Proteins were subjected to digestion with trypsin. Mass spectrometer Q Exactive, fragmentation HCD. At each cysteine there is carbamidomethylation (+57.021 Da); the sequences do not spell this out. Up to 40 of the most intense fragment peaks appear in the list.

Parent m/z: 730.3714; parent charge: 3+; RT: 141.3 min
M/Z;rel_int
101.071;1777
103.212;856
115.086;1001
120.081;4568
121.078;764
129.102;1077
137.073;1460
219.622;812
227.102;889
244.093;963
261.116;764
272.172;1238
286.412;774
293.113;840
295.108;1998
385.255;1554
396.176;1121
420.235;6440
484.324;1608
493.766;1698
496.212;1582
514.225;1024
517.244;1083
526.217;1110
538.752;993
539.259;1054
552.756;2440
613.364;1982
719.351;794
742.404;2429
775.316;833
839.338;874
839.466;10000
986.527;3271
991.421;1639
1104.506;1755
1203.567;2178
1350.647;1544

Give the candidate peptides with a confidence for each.
AAQDQPHENLVFPEEVLPR 0.99

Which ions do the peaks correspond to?
272.172 is y2, 385.255 is y3, 484.324 is y4, 613.364 is y5, 742.404 is y6, 839.466 is y7, 420.235 is y7++, 986.527 is y8, 493.766 is y8++, 514.225 is b5, 991.421 is b9, 496.212 is b9++, 1104.506 is b10, 552.756 is b10++, 1203.567 is b11, 1350.647 is b12, 115.086 is a2, 227.102 is internal-PE, 244.093 is internal-QD, 101.071 is immonium Q, 120.081 is immonium F